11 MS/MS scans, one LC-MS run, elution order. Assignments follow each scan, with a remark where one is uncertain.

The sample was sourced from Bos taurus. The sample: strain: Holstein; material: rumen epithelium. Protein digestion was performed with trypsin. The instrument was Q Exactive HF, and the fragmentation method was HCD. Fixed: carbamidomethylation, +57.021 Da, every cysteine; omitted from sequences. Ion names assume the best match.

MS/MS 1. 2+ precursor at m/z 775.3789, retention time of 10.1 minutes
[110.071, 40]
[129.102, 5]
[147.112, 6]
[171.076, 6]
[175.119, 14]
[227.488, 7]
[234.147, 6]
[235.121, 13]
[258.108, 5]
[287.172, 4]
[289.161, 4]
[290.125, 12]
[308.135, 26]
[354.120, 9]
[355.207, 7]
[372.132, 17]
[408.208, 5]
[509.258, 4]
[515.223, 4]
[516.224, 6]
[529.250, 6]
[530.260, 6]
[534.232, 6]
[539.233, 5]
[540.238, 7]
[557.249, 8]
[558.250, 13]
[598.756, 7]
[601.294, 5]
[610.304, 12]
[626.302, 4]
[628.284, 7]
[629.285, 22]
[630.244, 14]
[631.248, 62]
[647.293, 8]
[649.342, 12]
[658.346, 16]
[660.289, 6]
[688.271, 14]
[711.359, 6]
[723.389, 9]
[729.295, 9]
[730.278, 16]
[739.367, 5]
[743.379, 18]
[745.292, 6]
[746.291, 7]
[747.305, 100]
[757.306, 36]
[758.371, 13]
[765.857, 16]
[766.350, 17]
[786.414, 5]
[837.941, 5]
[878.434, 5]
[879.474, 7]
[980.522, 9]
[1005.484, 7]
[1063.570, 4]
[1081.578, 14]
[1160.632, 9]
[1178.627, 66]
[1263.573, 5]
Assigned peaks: 1178.627 y12 | 110.071 imm(H) | 308.135 b3-CH4SO | 743.379 p-CH4SO++ | 372.132 b3 | 658.346 y13++ | 1081.578 y11 | 649.342 y13-H2O++ | 610.304 y6 | 980.522 y10 | 723.389 y7 | 1160.632 y12-H2O | 354.120 b3-H2O | 879.474 y9 | 147.112 y1 | 171.076 b2-CH4SO | 234.147 y2 | 408.208 y4 | 129.102 y1-H2O | 509.258 y5 | 1063.570 y11-H2O
Proposed sequence: SM(ox)HPTTGVITTSSSK
Confidence: 0.99
PTMs: oxidation on M2 | Precursor error: -1.4 ppm | Matched intensity: 36% | Cleavage: one end was not made by the enzyme

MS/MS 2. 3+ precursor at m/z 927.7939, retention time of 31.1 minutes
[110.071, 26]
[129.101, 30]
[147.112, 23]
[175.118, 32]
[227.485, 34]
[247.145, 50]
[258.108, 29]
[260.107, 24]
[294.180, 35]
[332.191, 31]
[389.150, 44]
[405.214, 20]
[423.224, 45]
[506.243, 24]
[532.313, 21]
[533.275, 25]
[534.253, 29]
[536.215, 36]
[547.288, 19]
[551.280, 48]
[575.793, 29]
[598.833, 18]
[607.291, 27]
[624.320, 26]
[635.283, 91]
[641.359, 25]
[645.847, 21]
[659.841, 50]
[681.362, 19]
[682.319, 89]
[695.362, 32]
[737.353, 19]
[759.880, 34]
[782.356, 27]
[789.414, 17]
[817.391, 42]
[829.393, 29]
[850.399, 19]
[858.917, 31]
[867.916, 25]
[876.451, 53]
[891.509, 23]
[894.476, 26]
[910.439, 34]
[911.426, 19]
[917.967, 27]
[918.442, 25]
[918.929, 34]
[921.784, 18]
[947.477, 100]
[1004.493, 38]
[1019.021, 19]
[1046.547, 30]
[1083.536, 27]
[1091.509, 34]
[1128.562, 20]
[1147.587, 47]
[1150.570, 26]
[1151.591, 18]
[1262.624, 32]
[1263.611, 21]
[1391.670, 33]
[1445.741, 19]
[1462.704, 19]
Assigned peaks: 947.477 y9 | 876.451 y8 | 659.841 b13++ | 1147.587 y11 | 817.391 b16++ | 759.880 b15++ | 1391.670 y13 | 1262.624 y12 | 695.362 b14++ | 858.917 b17-H2O++ | 332.191 y3 | 1046.547 y10 | 129.101 y1-H2O | 575.793 b11++ | 110.071 imm(H) | 1150.570 b11 | 624.320 b12++ | 867.916 b17++ | 641.359 b6 | 891.509 b8 | 147.112 y1 | 532.313 y5 | 1462.704 y14 | 547.288 b10++ | 921.784 p-NH3+++ | 789.414 y7
Proposed sequence: KGLQVDLHSDGPAAEDTVASEQSLGQK isolated at M+1
Confidence: 0.99
PTMs: none | Matched intensity: 41%

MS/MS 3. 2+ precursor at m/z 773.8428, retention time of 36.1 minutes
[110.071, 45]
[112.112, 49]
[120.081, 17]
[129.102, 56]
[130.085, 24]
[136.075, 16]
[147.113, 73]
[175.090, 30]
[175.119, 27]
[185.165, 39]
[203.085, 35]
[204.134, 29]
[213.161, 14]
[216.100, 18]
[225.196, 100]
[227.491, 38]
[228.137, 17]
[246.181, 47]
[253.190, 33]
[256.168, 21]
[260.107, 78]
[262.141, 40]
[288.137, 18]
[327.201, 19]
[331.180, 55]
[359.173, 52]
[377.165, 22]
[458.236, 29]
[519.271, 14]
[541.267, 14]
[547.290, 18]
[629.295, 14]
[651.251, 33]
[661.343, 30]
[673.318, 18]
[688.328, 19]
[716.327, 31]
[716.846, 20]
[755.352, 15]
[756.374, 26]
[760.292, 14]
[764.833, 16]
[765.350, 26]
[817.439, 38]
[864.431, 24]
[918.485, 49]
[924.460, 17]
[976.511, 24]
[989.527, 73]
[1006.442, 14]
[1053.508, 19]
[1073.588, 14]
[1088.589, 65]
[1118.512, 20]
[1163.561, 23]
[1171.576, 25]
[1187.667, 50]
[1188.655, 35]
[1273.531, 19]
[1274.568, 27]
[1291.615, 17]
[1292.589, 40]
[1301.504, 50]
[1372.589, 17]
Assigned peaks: 147.113 y1 | 129.102 y1-H2O | 1301.504 b12 | 246.181 y2 | 110.071 imm(H) | 651.251 b12++ | 716.327 y13++ | 130.085 y1-NH3 | 1053.508 y9 | 688.328 y6 | 924.460 y8 | 120.081 imm(F) | 764.833 p-H2O++ | 629.295 y11++ | 1006.442 b9 | 760.292 b7 | 541.267 y5
Proposed sequence: DSSGFEHVFSGEVK plus a sodium ion in place of a proton (+21.982 Da), site not determined
Confidence: 0.90

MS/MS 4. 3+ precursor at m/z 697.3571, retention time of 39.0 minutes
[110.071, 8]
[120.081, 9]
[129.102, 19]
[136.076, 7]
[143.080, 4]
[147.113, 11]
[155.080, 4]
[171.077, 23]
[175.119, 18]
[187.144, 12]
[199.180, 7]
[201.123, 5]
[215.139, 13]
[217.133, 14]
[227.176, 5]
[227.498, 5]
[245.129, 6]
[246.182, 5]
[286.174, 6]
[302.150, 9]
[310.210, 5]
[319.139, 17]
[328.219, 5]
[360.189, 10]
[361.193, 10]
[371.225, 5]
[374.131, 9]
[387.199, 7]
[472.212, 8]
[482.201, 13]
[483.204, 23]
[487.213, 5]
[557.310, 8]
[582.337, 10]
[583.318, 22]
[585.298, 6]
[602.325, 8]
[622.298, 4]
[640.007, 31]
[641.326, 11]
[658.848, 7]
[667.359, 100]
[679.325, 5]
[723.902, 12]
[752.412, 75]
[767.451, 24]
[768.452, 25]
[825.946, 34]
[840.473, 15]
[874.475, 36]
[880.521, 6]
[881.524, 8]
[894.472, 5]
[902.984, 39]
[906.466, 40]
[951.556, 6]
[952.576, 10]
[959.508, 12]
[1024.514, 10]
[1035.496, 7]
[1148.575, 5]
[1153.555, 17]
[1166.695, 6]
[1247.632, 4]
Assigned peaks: 667.359 y11++ | 752.412 y13++ | 902.984 y16++ | 874.475 y15++ | 825.946 y14++ | 640.007 y17+++ | 171.077 int(P(ox)G) | 175.119 y1 | 840.473 y7 | 217.133 int(PF-CO) | 723.902 y12++ | 959.508 y17++ | 302.150 int(GPF) | 120.081 imm(F) | 110.071 imm(H) | 602.325 y10-NH3++ | 658.848 y11-NH3++ | 585.298 int(P(ox)GPFGI) | 245.129 int(PF) | 894.472 y16-NH3++ | 143.080 int(P(ox)G-CO) | 155.080 int(GP)
Proposed sequence: GDP(ox)GPFGIP(ox)SHRPPMLNLR
Confidence: 0.65
Alternatives: none of these - 0.35

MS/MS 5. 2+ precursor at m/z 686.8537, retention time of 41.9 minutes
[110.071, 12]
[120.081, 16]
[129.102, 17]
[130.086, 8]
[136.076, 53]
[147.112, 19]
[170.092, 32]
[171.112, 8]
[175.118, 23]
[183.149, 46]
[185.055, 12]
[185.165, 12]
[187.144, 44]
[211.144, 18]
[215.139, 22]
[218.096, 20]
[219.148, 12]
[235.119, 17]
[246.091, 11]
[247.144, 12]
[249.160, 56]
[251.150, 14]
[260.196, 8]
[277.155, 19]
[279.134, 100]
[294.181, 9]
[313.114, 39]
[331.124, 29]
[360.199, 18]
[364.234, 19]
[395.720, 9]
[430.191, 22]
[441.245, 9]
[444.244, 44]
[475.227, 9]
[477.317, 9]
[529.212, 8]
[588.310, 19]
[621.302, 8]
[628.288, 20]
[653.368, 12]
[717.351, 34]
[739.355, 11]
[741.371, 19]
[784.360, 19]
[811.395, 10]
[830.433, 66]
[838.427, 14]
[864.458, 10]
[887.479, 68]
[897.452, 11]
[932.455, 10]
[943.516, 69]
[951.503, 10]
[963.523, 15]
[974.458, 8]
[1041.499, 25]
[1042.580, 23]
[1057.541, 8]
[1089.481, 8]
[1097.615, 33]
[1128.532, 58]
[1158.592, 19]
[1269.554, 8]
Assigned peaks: 943.516 y8 | 830.433 y7 | 313.114 b3-H2O | 717.351 y6 | 331.124 b3 | 1042.580 y9 | 175.118 y1 | 430.191 b4 | 588.310 y5 | 360.199 y3 | 185.055 b2-H2O | 475.227 y4
Proposed sequence: N(deam)SQVILEIDNAR
Confidence: 0.95
PTMs: deamidation on N1 | Precursor error: -4.8 ppm | Matched intensity: 25%

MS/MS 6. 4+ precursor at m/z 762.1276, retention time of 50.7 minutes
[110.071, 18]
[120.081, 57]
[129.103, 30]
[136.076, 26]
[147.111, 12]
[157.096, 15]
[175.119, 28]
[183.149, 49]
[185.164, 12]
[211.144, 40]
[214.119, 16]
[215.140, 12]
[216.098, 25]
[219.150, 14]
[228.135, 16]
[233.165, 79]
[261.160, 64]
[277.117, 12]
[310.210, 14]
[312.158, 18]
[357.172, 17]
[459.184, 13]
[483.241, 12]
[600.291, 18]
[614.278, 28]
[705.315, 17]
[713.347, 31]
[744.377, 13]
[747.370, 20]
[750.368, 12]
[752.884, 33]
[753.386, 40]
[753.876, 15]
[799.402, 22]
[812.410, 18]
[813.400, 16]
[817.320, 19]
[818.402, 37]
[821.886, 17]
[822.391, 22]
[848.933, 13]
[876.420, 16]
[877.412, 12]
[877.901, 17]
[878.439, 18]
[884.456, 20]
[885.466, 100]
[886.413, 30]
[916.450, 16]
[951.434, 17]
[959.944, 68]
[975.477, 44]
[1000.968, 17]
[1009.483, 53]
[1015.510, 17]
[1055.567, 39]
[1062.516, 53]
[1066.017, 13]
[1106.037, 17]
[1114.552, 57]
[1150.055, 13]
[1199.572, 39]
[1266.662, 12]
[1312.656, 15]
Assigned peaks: 233.165 a2 | 959.944 y16++ | 261.160 b2 | 1114.552 y19++ | 120.081 imm(F) | 1062.516 y9 | 1009.483 y17++ | 183.149 int(PI-CO) | 975.477 y8 | 211.144 int(PI) | 1199.572 y10 | 818.402 b8 | 713.347 y6 | 886.413 y15++ | 129.103 int(VG-CO) | 614.278 y5 | 175.119 y1 | 136.076 imm(Y) | 216.098 int(SQ) | 822.391 y14++ isotope | 747.370 b7 | 812.410 y7 | 110.071 imm(H) | 600.291 y10++ | 1000.968 y17-NH3++ | 951.434 y16-NH3++ | 877.901 y15-NH3++ | 821.886 y14++ | 1106.037 y19-NH3++ | 357.172 y6++ | 1312.656 y11 | 157.096 int(VG) | 310.210 int(PIV) | 1150.055 y20++ | 1066.017 y18++ | 877.412 y15-H2O++ | 483.241 y4 | 277.117 int(FE)
Proposed sequence: IFVGDSQAPIVFENTDLHSYVVMNHGR
Confidence: 0.75
Alternatives: none of these - 0.25

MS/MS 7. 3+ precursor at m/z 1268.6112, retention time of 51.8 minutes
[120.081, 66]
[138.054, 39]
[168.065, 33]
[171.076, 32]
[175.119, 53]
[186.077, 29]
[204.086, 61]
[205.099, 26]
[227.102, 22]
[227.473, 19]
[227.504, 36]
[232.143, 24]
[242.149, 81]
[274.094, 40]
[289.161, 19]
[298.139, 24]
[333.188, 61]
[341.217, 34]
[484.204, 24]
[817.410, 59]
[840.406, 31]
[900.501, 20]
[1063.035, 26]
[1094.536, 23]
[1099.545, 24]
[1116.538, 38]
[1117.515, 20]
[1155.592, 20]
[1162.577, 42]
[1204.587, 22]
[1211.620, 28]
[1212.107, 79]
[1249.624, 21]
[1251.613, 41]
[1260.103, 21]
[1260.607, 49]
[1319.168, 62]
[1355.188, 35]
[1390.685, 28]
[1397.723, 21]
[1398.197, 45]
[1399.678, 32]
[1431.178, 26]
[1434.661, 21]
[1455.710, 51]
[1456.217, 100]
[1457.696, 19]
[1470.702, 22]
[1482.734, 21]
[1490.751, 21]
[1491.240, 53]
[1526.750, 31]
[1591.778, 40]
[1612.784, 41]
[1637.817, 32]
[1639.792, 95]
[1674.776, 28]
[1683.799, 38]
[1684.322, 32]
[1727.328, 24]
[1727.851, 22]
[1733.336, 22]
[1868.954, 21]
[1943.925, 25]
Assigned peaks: 1456.217 y28++ isotope | 1639.792 y32++ | 1212.107 y23++ | 120.081 imm(F) | 1319.168 y25++ | 333.188 y3 | 175.119 y1 | 1491.240 y29++ | 1455.710 y28++ | 1260.607 y24-H2O++ | 1398.197 y27++ | 1162.577 y22++ | 1116.538 y11 | 1526.750 y30++ | 1211.620 y12-H2O | 205.099 b2 | 1727.328 b34-H2O++ | 484.204 int(PEAAD)
Proposed sequence: FGFSSPEAADSAVDVQ(deam)AAERPPALCLPSDAQGLDSAR
Confidence: 0.25
Alternatives: none of these - 0.75

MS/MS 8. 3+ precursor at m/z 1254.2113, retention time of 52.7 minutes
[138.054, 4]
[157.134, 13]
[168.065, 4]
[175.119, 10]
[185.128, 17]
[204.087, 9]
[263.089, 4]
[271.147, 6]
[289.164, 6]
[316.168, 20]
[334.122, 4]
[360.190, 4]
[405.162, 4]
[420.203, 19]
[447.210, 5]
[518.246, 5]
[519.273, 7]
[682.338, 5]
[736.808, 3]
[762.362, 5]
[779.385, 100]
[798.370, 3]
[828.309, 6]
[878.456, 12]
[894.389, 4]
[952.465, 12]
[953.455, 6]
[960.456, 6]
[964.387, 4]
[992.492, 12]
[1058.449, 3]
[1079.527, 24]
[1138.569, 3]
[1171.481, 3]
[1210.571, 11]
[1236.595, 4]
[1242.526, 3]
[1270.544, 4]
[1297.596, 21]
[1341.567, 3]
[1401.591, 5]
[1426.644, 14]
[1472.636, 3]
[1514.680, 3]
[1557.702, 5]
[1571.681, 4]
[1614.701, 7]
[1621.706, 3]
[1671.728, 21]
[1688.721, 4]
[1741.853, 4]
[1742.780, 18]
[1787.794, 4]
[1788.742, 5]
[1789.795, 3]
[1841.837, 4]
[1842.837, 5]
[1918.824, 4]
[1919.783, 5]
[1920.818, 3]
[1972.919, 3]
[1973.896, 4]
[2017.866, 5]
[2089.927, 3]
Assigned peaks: 779.385 y6 | 1079.527 y9 | 1297.596 y11 | 1671.728 y15 | 316.168 b3 | 420.203 y3 | 1742.780 y16 | 185.128 b2 | 1426.644 y12 | 157.134 a2 | 992.492 y8 | 878.456 y7 | 1210.571 y10 | 175.119 y1 | 519.273 y4 | 1614.701 y14 | 289.164 y2 | 960.456 b9 | 1842.837 y17 isotope | 518.246 b5 | 447.210 b4 | 682.338 y5 | 762.362 y6-NH3 | 1557.702 y13 | 2017.866 b18 | 405.162 int(LMC) | 1841.837 y17 | 1688.721 b15 | 1787.794 b16 | 894.389 b16++ | 1918.824 b17 | 263.089 int(MM) | 360.190 int(VPY) | 1621.706 y29++
Proposed sequence: AIMMASQNLMCGHQDVMVAGGMESMSNVPYVMNR isolated at M+1
Confidence: 0.90
PTMs: only the fixed ones | Matched intensity: 76%

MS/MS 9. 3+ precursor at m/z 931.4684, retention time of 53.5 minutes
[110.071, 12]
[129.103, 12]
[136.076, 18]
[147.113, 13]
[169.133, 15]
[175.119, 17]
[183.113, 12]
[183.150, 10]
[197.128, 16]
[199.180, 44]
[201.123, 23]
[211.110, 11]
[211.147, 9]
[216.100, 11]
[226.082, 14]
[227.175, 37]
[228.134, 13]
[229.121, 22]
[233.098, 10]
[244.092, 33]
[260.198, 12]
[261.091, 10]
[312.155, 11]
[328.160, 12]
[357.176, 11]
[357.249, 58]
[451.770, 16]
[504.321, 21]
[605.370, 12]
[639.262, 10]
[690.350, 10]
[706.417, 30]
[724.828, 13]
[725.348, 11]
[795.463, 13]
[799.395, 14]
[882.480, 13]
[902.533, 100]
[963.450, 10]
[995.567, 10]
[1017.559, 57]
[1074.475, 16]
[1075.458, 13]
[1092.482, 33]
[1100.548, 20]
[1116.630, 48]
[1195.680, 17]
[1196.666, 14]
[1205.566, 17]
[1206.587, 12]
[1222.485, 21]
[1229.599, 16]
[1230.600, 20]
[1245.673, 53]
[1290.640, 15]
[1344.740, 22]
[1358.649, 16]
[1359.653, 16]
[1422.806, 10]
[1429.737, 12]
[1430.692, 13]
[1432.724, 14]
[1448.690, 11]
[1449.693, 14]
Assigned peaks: 902.533 y8 | 357.249 y3 | 1017.559 y9 | 1245.673 y11 | 1116.630 y10 | 199.180 a2 | 227.175 b2 | 244.092 int(NE) | 1092.482 b10 | 706.417 y6 | 201.123 int(VT) | 1344.740 y12 | 504.321 y4 | 136.076 imm(Y) | 1205.566 b11 | 451.770 y8++ | 197.128 int(PV) | 1074.475 b10-H2O | 169.133 int(PV-CO) | 226.082 int(NE-H2O) | 147.113 y1 | 1075.458 b10-NH3 | 228.134 int(IN) | 183.113 int(VT-H2O) | 605.370 y5 | 129.103 y1-H2O | 260.198 y2 | 357.176 int(EIN) | 312.155 int(VDP) | 690.350 b6 | 963.450 b9
Proposed sequence: IIYN(deam)NADGTEINEVEVDPVTTFPLK
Confidence: 0.55
Alternatives: IIYNN(deam)ADGTEINEVEVDPVTTFPLK - 0.40
Localization is not certain.

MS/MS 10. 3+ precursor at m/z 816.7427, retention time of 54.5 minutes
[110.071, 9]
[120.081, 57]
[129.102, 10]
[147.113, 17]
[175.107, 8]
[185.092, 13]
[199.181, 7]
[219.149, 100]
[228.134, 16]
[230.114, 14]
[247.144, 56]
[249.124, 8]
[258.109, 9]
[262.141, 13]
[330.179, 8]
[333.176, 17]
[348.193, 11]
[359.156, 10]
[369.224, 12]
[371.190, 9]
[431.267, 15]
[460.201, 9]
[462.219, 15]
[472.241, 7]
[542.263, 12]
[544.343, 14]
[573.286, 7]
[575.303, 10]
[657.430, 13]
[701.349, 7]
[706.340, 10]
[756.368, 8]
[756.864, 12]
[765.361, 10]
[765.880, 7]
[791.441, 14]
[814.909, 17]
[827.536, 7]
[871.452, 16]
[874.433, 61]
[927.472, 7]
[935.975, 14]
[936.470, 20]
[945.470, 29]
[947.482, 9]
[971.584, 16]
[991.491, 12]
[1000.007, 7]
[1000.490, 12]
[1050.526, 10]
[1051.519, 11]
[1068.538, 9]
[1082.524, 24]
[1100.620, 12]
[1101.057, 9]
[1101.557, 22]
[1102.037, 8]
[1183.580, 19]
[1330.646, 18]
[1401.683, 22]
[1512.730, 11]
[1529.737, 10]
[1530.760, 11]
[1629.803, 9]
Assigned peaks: 219.149 a2 | 874.433 y8 | 120.081 imm(F) | 247.144 b2 | 945.470 y9 | 1082.524 y10 | 1401.683 y13 | 1101.557 y20++ isotope | 936.470 y17++ isotope | 1183.580 y11 | 1330.646 y12 | 333.176 y3 | 814.909 y15++ | 147.113 y1 | 228.134 int(VQ) | 871.452 b16++ | 462.219 y4 | 230.114 int(TQ) | 935.975 y17++ | 262.141 y2 | 991.491 y18-NH3++ | 756.864 y14-NH3++ | 542.263 int(PAMLE) | 348.193 b3 | 1512.730 y14-NH3 | 359.156 int(TQE) | 1050.526 y19++ | 575.303 y5 | 1529.737 y14 | 129.102 y1-H2O | 706.340 b6 | 258.109 int(QE) | 460.201 int(TTQE) | 110.071 imm(H) | 371.190 int(QEL) | 1101.057 y20++ | 756.368 y14-H2O++ | 249.124 int(FT) | 330.179 b3-H2O | 1000.007 y18++ | 701.349 y13++ | 472.241 int(TQEL) | 927.472 y9-H2O
Proposed sequence: VFTTQELVQAFTHAPAMLEADK isolated at M+1
Confidence: 0.85
Alternatives: none of these - 0.15
PTMs: none | Matched intensity: 78%

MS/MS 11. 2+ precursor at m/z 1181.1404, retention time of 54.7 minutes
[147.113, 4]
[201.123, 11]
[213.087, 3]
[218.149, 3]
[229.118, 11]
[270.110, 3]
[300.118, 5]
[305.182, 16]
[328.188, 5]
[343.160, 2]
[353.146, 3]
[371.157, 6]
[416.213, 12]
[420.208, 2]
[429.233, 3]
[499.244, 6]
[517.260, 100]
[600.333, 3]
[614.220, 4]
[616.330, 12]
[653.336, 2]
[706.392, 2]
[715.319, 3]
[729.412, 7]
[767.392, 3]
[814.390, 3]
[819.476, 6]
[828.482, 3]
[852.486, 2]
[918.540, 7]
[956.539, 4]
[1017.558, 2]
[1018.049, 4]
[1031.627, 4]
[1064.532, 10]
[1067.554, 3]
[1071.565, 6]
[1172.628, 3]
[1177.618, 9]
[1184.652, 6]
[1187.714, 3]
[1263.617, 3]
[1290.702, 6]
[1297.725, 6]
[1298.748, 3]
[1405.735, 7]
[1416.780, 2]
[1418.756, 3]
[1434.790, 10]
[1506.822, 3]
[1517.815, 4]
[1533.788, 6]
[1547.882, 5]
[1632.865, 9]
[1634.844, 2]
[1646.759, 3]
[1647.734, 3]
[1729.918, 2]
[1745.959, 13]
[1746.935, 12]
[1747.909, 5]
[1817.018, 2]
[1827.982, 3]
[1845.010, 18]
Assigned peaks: 517.260 y5 | 1845.010 b17 | 305.182 y3 | 616.330 y6 | 229.118 b2 | 201.123 a2 | 1434.790 y13 | 1064.532 b10 | 1632.865 b15 | 1177.618 b11 | 729.412 y7 | 1405.735 b13 | 1297.725 y12 | 1290.702 b12 | 1533.788 b14 | 1184.652 y11 | 1071.565 y10 | 371.157 int(PDSA) | 328.188 b3 | 1547.882 y14 | 300.118 int(PDS) | 956.539 y9 | 147.113 y1 | 1172.628 p-NH3++ | 814.390 b8 | 213.087 int(PD) | 218.149 y2 | 715.319 b7 | 767.392 b14++ | 429.233 b4 | 1827.982 b17-NH3 | 828.482 y8 | 1416.780 y13-H2O | 343.160 int(DQV) | 420.208 y4 | 852.486 y16++ | 1817.018 a17
Proposed sequence: DIVTNN(deam)GVIHLIDQVLVPDSAK
Confidence: 0.85
Alternatives: DIVTN(deam)NGVIHLIDQVLVPDSAK - 0.10
Localization is not certain.
PTMs: deamidation on N6 | Precursor error: +3.2 ppm | Matched intensity: 72%